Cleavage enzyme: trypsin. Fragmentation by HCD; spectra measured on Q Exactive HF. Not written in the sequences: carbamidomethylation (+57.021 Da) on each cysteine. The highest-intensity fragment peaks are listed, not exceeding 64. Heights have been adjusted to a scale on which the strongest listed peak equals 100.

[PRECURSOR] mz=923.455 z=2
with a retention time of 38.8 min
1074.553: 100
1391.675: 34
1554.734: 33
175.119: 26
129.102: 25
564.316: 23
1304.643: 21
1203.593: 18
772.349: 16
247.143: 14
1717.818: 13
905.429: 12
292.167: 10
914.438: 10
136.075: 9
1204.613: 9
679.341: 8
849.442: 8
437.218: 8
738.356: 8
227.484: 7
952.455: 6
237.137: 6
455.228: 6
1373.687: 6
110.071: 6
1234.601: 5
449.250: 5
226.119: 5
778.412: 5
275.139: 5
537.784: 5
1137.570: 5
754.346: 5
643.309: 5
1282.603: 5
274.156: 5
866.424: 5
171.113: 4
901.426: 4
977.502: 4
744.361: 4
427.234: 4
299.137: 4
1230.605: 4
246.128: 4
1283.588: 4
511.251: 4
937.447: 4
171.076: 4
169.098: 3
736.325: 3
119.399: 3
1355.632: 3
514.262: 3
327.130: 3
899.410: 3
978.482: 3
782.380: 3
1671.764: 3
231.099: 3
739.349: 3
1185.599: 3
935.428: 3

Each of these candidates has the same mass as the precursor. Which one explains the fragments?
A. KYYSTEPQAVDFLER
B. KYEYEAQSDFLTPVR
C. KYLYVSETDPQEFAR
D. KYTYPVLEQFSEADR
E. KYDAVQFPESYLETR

Answer: A
Matching the b and y ions to the spectrum gives 19 for A, 5 for B, 5 for C, 5 for D and 5 for E.

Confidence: 99%
Peak labels: 136.075 imm. Y; 171.113 internal AV; 175.119 y1; 226.119 internal PQ; 231.099 internal TE; 274.156 b2-H2O; 275.139 b2-NH3; 292.167 b2; 299.137 internal YY-CO; 327.130 internal YY; 427.234 a3; 437.218 b3-H2O; 455.228 b3; 511.251 internal PQAVD; 537.784 y9++; 564.316 y4; 643.309 b5; 679.341 y5; 754.346 b6-H2O; 772.349 b6; 778.412 y6; 849.442 y7; 914.438 p-H2O++; 977.502 y8; 1074.553 y9; 1185.599 y10-H2O; 1203.593 y10; 1282.603 b11; 1304.643 y11; 1373.687 y12-H2O; 1391.675 y12; 1554.734 y13; 1671.764 b14; 1717.818 y14